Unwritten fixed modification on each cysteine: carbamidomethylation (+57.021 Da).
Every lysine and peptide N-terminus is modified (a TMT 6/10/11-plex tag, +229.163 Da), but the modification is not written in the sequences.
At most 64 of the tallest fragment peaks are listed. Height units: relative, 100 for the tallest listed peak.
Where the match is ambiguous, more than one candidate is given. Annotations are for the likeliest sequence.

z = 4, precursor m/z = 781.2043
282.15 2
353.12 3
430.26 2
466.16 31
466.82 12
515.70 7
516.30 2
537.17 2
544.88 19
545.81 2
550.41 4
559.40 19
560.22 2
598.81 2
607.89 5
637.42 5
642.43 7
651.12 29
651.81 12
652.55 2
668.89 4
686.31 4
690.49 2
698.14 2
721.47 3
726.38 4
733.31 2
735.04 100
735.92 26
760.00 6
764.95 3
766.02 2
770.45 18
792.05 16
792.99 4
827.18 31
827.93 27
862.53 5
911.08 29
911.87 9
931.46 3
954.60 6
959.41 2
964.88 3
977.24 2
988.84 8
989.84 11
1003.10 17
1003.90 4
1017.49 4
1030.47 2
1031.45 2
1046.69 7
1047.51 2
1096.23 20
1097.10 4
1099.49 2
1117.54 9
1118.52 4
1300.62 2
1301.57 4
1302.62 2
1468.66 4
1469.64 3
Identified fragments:
466.16,b4 2+
544.88,y7 2+
559.40,b6 2+
651.12,y9 2+
651.81,b8 2+
686.31,y10 2+
735.04,y11 2+
770.45,y12 2+
792.05,b11 2+
827.18,y13 2+
827.93,b12 2+
862.53,y14 2+
911.08,y15 2+
954.60,y16 2+
1003.10,y17 2+
1017.49,b16 2+
1030.47,b5
1031.45,b5 iso1
1046.69,y18 2+
1096.23,y19 2+
1117.54,b6
1118.52,b6 iso1
1301.57,b8
1302.62,b8 iso1
1468.66,y11
Possible sequences: {"TKQDVSPSPALAPAPDSVEQLRK": 0.99}
Mods: only the fixed ones
Elemental formula: C129[13C]12H236N33[15N]3O42
Calculated mass: 3120.7751 Da
Intensity explained: 71%
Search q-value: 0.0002
Source protein: DENN domain-containing protein 1A (DENND1A, Q8TEH3)
Residues: 981-1003
Species: Homo sapiens
Precursor neutral mass: 3120.788 Da
Residues whose order the peaks leave open: T1-D4, P15-D16, S17-K23

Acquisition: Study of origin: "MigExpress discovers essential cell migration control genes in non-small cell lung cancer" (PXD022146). This sample is of Homo sapiens origin. The sample: material: cultured cells (cell lysate); medium: RPMI with 10% FBS. Protein cleavage by trypsin. Setup: Orbitrap Fusion Lumos, CID. The fragment scans are low resolution (about ±0.5 m/z).